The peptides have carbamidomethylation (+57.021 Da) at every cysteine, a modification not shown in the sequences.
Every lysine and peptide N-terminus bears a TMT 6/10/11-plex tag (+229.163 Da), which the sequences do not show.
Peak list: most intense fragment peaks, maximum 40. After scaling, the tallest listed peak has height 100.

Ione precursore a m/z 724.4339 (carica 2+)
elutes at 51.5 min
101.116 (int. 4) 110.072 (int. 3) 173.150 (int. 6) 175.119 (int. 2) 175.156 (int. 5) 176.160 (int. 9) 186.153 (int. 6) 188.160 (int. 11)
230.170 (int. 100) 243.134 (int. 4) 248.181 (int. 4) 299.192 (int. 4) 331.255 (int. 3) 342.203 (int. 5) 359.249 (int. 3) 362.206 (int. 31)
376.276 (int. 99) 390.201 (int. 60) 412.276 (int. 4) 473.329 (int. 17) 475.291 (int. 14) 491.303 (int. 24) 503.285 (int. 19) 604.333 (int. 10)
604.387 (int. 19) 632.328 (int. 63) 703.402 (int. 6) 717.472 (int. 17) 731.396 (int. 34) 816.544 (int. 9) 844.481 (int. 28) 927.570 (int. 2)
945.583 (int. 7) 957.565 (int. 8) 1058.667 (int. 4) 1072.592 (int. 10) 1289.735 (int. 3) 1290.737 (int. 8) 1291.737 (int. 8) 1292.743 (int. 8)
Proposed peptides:
1) CIEVLIDK 0.99
Mass error: +0.7 ppm
Share of listed intensity explained: 85%
Backbone bonds with an ion: 7 of 7
Organism: Mus musculus
Measured neutral mass: 1446.853 Da
Ion assignments: 230.170 is whole tag | 243.134 is internal IE | 342.203 is internal IEV | 359.249 is y1-NH3 | 362.206 is a1 | 376.276 is y1 | 390.201 is b1 | 475.291 is a2 | 491.303 is y2 | 503.285 is b2 | 604.333 is a3 | 604.387 is y3 | 632.328 is b3 | 703.402 is a4 | 717.472 is y4 | 731.396 is b4 | 816.544 is y5 | 844.481 is b5 | 927.570 is y6-H2O | 945.583 is y6 | 957.565 is b6 | 1058.667 is y7 | 1072.592 is b7

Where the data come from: Source species: Mus musculus. enzyme=trypsin. MS2 spectra: HCD, acquired on Q Exactive.